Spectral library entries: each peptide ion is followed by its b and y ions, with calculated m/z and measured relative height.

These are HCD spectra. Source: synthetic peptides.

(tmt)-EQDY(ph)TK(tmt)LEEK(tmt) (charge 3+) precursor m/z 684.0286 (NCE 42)
602.298 100 = b3;
376.276 80 = y1;
359.213 64 = b1;
505.318 46 = y2;
747.445 43 = y4;
634.361 42 = y3;
724.894 27 = y7++;
487.271 24 = b2;
837.905 22 = b9++;
652.320 19 = b6++;
773.384 15 = b8++;
845.328 13 = b4;
552.855 10 = y5++;
708.862 7 = b7++

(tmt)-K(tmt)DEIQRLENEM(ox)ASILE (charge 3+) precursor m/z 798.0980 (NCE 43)
857.480 100 = b10++;
351.731 70 = b2++;
261.145 63 = y2;
148.060 62 = y1;
416.252 36 = b3++;
702.455 36 = b2;
792.959 25 = b9++;
587.428 24 = b1;
735.938 24 = b8++;
614.874 18 = b6++;
536.824 17 = b5++;
472.794 14 = b4++;
831.498 13 = b3;
930.998 13 = b11++;
294.218 9 = b1++;
966.517 7 = b12++;
944.582 5 = b4;
1010.033 5 = b13++;
1072.640 5 = b5;
671.416 4 = b7++

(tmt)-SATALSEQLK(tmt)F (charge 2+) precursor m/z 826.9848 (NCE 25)
744.445 100 = b10++;
673.408 21 = b5;
980.561 18 = y6;
523.344 14 = y2;
560.324 14 = b4;
388.239 12 = b2;
489.287 11 = b3;
764.487 10 = y4;
889.483 10 = b7;
317.202 9 = b1;
1093.646 9 = y7;
636.428 8 = y3;
893.529 8 = y5;
760.440 7 = b6;
1164.683 7 = y8;
1017.541 6 = b8;
1130.625 6 = b9;
1265.730 4 = y9;
1336.767 3 = y10

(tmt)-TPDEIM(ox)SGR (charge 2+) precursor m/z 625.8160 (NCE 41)
331.218 100 = b1;
672.340 95 = b4;
543.298 78 = b3;
175.119 38 = y1;
785.424 37 = b5;
232.140 22 = y2;
319.172 22 = y3;
920.414 8 = y8;
708.334 6 = y6;
579.292 5 = y5;
932.460 2 = b6;
823.361 1 = y7;
1076.513 1 = b8

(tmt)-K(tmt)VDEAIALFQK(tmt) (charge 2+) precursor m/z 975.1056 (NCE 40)
801.523 100 = b3;
376.276 95 = y1;
587.428 82 = b1;
1001.603 59 = b5;
651.403 54 = y3;
504.334 52 = y2;
930.566 50 = b4;
593.366 48 = b7++;
1114.687 43 = b6;
1185.724 40 = b7;
501.305 34 = b5++;
557.847 31 = b6++;
835.524 31 = y5;
764.487 25 = y4;
686.497 21 = b2;
1298.808 18 = b8;
948.608 8 = y6;
1148.688 8 = y8;
1019.645 7 = y7;
649.908 6 = b8++;
1362.783 5 = y10;
1445.877 5 = b9

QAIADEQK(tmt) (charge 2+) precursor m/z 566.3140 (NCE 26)
819.441 100 = y5;
748.404 72 = y4;
504.334 56 = y2;
313.187 53 = b3;
200.103 44 = b2;
633.377 44 = y3;
932.525 39 = y6;
376.276 32 = y1;
466.766 31 = y6++;
410.224 18 = y5++;
502.285 14 = y7++

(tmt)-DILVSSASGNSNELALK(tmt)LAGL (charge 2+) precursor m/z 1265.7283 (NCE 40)
571.365 100 = b3;
345.197 95 = b1;
458.281 78 = b2;
670.434 44 = b4;
730.502 21 = y5;
757.466 17 = b5;
843.586 11 = y6;
914.624 11 = y7;
915.535 7 = b7;
1079.610 7 = b17++;
1002.567 5 = b8;
1027.708 5 = y8;
1503.749 4 = b13;
1173.631 3 = b10;
1616.833 3 = b14;
1059.588 2 = b9;
1136.152 2 = b18++;
1687.870 2 = b15;
808.464 1 = y14++;
1171.670 1 = b19++;
1270.793 1 = y10;
1615.922 1 = y14;
1800.954 1 = b16

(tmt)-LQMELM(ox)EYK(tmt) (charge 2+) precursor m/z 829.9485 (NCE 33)
343.254 100 = b1;
471.313 88 = b2;
731.396 81 = b4;
539.339 69 = y2;
376.276 62 = y1;
844.480 44 = b5;
602.353 38 = b3;
668.382 38 = y3;
1057.544 25 = y6;
928.501 19 = y5;
815.417 12 = y4;
1120.558 6 = b7;
1188.584 6 = y7;
1316.643 6 = y8